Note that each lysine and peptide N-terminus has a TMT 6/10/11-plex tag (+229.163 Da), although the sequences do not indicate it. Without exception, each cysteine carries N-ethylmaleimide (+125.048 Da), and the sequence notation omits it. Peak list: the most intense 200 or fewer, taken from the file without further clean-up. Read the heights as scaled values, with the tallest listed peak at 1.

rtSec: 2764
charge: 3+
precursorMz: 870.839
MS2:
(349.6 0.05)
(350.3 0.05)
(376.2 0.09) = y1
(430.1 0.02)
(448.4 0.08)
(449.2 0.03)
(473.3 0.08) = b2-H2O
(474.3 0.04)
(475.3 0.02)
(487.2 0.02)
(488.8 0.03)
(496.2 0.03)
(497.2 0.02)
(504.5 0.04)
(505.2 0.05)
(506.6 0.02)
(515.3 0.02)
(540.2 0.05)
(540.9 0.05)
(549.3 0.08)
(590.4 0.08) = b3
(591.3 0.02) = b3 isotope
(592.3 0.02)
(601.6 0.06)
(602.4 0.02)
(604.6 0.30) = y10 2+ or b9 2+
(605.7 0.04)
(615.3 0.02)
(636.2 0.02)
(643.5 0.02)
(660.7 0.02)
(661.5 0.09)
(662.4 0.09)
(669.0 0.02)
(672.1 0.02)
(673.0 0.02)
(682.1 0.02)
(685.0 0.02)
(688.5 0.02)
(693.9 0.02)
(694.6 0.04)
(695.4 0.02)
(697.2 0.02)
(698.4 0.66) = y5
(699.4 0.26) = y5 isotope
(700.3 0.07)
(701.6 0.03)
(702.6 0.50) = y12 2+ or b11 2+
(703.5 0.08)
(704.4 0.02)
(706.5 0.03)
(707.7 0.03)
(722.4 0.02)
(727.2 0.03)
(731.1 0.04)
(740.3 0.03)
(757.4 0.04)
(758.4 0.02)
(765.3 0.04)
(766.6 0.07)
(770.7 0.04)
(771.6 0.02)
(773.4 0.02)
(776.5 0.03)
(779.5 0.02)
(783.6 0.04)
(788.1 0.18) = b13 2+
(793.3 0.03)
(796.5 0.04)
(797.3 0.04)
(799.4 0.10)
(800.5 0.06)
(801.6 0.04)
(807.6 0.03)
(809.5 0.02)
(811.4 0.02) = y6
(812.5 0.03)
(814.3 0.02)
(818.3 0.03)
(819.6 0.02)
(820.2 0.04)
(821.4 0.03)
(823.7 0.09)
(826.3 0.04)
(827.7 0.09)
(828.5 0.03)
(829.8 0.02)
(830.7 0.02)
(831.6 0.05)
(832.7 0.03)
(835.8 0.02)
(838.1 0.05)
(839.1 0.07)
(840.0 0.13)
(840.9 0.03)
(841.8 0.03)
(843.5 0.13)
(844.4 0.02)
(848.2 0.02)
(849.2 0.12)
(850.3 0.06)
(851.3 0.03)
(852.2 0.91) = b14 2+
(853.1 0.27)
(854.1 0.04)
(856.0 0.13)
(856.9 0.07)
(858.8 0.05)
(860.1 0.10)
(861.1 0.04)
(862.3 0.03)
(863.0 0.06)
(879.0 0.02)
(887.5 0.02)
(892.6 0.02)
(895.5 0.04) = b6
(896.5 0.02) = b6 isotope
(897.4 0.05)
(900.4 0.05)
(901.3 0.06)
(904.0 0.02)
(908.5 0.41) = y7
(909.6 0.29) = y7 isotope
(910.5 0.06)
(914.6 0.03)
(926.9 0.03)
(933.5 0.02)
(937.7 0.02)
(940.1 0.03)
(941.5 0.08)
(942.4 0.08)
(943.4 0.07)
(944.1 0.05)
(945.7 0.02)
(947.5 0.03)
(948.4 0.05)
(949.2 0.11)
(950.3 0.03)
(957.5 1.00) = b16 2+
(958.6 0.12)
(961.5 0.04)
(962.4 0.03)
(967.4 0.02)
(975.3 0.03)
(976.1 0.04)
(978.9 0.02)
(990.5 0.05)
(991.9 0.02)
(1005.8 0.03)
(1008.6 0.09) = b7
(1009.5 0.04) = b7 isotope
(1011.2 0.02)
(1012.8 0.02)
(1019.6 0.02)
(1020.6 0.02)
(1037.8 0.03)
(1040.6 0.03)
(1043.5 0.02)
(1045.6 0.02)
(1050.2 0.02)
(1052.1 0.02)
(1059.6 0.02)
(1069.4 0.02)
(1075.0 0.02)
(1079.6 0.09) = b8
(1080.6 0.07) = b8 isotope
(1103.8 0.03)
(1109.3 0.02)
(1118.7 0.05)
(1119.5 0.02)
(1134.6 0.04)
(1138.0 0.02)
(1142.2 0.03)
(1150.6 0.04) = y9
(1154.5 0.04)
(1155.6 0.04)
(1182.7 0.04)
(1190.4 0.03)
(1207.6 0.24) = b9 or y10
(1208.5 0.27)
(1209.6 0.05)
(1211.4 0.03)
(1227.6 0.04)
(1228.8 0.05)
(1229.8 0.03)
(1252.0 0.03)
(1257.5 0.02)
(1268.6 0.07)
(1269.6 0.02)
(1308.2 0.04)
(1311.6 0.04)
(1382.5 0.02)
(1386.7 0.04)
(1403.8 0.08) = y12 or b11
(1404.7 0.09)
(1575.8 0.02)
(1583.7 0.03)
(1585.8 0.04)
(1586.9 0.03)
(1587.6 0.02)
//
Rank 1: NFVAPHLAQPVGNQPLPPGAK
How sure: secure
Theoretical neutral mass: 2609.4848 Da | Matched intensity: 43% | Stretches of unproven order: N1-V3, A4-H6, Q9-G12, P17-A20

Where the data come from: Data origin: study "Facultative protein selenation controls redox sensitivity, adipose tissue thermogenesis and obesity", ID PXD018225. Species of origin: Mus musculus. The proteins were cleaved with trypsin. MS/MS on LTQ Orbitrap Velos, fragmentation by CID. Low-resolution MS/MS; allow 0.5 m/z on fragment masses.